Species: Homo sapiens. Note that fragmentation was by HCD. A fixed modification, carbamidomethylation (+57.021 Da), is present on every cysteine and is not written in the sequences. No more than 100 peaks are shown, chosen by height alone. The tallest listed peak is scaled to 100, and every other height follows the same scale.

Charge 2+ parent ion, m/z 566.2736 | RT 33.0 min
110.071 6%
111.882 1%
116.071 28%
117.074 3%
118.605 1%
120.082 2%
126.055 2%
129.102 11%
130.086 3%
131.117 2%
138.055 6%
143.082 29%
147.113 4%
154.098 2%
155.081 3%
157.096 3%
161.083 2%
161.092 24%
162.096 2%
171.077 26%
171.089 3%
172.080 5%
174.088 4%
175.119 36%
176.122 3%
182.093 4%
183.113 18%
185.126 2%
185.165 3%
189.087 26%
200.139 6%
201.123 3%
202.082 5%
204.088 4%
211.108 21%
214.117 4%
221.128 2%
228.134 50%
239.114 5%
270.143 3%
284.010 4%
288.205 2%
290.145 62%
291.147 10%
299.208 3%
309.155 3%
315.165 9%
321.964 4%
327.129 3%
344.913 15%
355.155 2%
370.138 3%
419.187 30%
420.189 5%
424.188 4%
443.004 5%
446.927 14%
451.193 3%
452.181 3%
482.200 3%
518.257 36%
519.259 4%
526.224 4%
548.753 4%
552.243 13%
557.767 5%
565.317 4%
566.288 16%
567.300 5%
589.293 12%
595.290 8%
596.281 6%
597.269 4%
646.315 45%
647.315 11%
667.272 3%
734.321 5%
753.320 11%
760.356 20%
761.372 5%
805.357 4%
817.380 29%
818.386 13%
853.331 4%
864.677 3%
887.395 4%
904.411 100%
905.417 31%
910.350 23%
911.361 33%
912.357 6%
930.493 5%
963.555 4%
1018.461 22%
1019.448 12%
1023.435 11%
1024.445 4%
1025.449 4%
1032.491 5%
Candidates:
1) INSGNGAVEDR, confident, 99%
Modifications: none | Theoretical neutral mass: 1130.5316 Da | Backbone bonds with an ion: 10 of 10 | Protein match: CD44 antigen (CD44, P16070) | Taxon: Homo sapiens
Assignments:
175.119,y1
290.145,y2
419.187,y3
518.257,y4
589.293,y5
646.315,y6
760.356,y7
817.380,y8
904.411,y9
1018.461,y10
228.134,b2
315.165,b3
211.108,b2-NH3
526.224,b6-NH3
596.281,b7-H2O
200.139,a2
174.088,NS-CO internal
202.082,NS internal
176.122,y1 iso1
291.147,y2 iso1
420.189,y3 iso1
519.259,y4 iso1
647.315,y6 iso1
818.386,y8 iso1
905.417,y9 iso1